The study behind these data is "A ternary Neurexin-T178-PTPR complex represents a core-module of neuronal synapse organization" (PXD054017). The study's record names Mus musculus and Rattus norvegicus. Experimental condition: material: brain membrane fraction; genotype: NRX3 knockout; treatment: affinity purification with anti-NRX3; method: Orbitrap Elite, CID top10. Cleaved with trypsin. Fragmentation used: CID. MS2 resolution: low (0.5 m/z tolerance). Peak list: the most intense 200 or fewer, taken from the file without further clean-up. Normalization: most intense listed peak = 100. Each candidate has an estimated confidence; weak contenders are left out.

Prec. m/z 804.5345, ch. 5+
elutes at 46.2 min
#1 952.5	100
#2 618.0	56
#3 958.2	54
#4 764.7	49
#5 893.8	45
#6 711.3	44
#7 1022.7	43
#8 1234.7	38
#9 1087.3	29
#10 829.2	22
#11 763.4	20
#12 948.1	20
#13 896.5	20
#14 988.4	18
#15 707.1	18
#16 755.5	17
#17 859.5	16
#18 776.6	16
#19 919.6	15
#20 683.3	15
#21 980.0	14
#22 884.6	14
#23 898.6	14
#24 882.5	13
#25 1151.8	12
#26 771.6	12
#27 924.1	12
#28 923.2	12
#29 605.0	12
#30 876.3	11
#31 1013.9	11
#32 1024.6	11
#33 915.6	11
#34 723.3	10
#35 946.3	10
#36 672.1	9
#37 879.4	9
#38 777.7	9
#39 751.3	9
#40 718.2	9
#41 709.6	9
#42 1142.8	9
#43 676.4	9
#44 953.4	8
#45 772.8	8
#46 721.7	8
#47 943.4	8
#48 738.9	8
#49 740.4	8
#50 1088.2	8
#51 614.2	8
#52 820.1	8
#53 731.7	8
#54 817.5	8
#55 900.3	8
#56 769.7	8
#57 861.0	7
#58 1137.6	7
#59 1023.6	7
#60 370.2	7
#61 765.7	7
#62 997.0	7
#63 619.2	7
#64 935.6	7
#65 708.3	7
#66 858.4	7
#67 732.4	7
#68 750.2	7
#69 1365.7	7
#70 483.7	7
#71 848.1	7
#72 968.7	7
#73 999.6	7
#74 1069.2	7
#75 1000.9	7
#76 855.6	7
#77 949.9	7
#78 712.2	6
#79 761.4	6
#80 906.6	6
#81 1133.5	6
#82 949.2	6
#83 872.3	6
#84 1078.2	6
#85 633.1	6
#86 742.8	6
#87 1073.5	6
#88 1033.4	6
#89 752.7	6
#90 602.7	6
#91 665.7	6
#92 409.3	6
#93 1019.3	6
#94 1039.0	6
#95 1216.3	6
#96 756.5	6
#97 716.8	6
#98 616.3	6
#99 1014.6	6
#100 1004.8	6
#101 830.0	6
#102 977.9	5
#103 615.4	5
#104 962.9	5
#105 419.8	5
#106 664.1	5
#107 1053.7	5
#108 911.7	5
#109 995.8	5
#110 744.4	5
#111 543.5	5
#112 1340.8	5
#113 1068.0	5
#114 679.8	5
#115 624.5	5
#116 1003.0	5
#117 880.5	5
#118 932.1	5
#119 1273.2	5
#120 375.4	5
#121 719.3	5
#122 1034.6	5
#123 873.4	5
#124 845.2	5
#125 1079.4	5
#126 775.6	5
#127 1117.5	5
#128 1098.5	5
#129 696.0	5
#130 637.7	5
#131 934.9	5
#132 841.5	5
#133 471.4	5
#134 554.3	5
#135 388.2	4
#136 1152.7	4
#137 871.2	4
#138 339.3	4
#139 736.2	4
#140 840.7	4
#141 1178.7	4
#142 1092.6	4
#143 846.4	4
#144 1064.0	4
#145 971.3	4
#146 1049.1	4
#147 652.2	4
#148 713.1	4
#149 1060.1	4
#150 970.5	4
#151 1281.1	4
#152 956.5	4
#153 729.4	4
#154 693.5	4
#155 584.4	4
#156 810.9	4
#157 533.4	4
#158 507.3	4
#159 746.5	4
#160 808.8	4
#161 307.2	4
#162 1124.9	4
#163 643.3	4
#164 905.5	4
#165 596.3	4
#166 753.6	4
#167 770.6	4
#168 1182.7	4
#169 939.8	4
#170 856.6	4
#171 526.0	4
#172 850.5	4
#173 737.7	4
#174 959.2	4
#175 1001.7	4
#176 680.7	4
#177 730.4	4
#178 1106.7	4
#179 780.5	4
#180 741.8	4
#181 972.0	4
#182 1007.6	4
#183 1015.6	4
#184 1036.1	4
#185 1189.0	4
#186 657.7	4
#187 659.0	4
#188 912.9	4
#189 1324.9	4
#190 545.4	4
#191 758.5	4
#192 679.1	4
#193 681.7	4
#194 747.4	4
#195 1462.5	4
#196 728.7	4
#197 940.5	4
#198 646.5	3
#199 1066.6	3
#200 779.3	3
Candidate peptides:
  NVMYLHQEGEEEEEEEEEEEDGEEIEQEHEGKK	0.90
Modified residues: none
Calculated mass: 4017.6342 Da
Precursor error: +0.5 ppm
Intensity explained: 19%
Assigned peaks: y12++ 707.1, y13++ 764.7, y14++ 829.2, y15++ 893.8, y16++ 958.2, y17++ 1022.7, y18++ 1087.3, y19++ 1151.8, b14++ 859.5, b15++ 924.1, b16++ 988.4, b6-H2O 740.4